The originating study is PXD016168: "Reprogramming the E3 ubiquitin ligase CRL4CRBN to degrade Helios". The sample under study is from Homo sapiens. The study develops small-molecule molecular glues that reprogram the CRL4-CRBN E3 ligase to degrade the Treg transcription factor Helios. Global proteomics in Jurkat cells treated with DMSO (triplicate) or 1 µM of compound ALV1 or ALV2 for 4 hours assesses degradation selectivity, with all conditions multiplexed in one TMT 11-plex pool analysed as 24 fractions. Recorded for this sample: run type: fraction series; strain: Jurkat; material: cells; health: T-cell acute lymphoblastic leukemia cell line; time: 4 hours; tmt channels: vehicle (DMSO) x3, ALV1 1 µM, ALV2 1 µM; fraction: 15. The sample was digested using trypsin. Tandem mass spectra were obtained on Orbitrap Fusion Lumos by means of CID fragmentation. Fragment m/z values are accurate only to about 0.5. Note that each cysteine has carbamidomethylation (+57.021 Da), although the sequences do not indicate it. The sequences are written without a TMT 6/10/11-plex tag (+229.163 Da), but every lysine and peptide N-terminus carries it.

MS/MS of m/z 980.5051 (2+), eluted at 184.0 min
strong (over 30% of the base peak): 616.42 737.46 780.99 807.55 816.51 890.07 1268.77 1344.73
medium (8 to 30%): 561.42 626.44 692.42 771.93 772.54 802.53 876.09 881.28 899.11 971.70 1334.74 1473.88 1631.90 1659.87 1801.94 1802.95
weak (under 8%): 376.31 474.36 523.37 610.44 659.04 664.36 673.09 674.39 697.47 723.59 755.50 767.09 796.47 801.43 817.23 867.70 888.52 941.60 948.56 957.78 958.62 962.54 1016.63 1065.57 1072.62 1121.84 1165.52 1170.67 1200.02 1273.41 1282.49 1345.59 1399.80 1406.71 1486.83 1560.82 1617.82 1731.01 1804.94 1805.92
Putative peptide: ASLDRPFTNLESAFY
Conf.: 99%
PTMs: only the fixed ones | Backbone bonds with an ion: 8 of 14 | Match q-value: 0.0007 | Protein match: Dolichyl-diphosphooligosaccharide--protein glycosyltransferase subunit 2 (RPN2, P04844) | Position in protein: 39-53 | Organism: Homo sapiens | Neutral mass: 1958.996 Da | Specificity: one end was not made by the enzyme | Residues the ladder does not order: S2-D4, P6-F7, T8-E11
Fragment ions: b13(2+) = 816.51, b14(2+) = 890.07, y11 = 1344.73, b11(2+) = 737.46, b4 or y5 = 616.42, b12(2+) = 780.99, b13-18(2+) = 807.55, precursor-18(2+) = 971.70, b11 = 1473.88, b5 = 772.54, b12-18(2+) = 771.93, y14 = 1659.87, b13 = 1631.90, y11+i = 1345.59, b5-17 = 755.50, b12 = 1560.82, b7 = 1016.63, y10-18 = 1170.67